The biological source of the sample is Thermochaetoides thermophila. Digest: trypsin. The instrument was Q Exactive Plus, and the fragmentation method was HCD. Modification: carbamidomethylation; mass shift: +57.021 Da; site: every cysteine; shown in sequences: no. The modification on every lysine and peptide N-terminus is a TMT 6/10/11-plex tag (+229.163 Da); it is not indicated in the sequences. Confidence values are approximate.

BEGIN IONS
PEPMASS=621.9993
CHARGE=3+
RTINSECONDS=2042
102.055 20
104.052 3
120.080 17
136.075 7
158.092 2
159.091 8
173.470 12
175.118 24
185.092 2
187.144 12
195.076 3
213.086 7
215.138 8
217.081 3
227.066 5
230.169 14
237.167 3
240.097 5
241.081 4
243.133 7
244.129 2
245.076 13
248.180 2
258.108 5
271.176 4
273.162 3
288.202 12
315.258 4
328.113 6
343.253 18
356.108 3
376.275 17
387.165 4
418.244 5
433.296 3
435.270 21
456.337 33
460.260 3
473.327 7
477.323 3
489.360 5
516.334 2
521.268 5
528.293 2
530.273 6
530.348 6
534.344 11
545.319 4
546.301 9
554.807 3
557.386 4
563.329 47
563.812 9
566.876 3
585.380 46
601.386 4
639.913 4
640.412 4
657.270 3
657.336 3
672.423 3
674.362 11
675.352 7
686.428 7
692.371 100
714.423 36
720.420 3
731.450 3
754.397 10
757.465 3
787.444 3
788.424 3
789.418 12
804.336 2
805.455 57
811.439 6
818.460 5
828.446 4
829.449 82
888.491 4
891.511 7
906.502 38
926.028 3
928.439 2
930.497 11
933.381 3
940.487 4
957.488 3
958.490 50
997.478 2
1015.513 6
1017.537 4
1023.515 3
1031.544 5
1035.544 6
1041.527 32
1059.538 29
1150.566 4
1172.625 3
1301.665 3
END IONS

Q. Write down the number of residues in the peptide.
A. 13 residues.

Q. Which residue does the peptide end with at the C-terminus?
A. The residue is arginine (R).

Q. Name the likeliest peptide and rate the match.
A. LLEEDETLEQFLR (firm)

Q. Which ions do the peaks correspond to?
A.
102.055 → imm. E
120.080 → imm. F
158.092 → y1-NH3
175.118 → y1
187.144 → int(TL-CO)
215.138 → int(TL)
217.081 → int(ED-CO)
227.066 → int(ED-H2O)
230.169 → intact tag
240.097 → int(EQ-H2O)
243.133 → int(LE)
245.076 → int(ED)
258.108 → int(EQ)
271.176 → y2-NH3
288.202 → y2
315.258 → a1
343.253 → b1
418.244 → y3-NH3
435.270 → y3
456.337 → b2
545.319 → y4-H2O
546.301 → y4-NH3
557.386 → a3
563.329 → y4
585.380 → b3
674.362 → y5-H2O
686.428 → a4
692.371 → y5
714.423 → b4
787.444 → y6-H2O
788.424 → y6-NH3
805.455 → y6
811.439 → b5-H2O
829.449 → b5
888.491 → y7-H2O
906.502 → y7
930.497 → a6
940.487 → b6-H2O
958.490 → b6
1017.537 → y8-H2O
1031.544 → a7
1035.544 → y8
1041.527 → b7-H2O
1059.538 → b7
1150.566 → y9
1172.625 → b8
1301.665 → b9

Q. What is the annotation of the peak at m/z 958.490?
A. m/z: 958.490 | Ion: b6 | Description: the first 6 residues (LLEEDE), charge 1+

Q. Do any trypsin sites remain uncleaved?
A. The peptide contains none.

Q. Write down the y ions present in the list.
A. y1, y2, y3, y4, y5, y6, y7, y8 and y9.